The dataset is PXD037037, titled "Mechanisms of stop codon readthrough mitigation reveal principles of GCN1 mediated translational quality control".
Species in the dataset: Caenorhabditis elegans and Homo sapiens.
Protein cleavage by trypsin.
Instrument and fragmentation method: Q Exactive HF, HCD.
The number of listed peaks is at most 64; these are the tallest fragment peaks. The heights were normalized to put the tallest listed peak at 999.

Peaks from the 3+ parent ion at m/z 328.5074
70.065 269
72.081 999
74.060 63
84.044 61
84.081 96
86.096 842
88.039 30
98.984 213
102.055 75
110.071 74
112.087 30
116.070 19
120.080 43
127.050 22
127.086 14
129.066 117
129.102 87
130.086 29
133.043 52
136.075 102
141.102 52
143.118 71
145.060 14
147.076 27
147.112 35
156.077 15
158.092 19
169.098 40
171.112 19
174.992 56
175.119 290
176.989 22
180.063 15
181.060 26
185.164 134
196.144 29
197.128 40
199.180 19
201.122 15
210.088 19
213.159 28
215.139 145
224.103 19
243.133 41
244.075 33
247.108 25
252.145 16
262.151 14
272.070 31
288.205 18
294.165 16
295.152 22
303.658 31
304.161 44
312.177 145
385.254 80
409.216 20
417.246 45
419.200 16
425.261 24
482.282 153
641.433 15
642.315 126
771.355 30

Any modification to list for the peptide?
Yes, specifically carbamidomethylation on C4.

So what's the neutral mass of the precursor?
Evaluating 3 × (m/z − 1.00728) gives 982.500 Da.

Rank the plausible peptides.
VLEC[Carbamidomethyl]GIHR
Probability: 0.99

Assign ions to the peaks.
72.081 immonium V, 84.044 immonium E-H2O, 86.096 immonium L/I, 102.055 immonium E, 110.071 immonium H, 112.087 immonium R-NH3, 133.043 immonium C(cam), 143.118 int GI-CO, 158.092 y1-NH3, 171.112 int GI, 175.119 y1, 185.164 a2, 213.159 b2, 215.139 int LE-CO, 243.133 int LE, 294.165 y2-H2O, 295.152 y2-NH3, 312.177 y2, 425.261 y3, 482.282 y4, 642.315 y5, 771.355 y6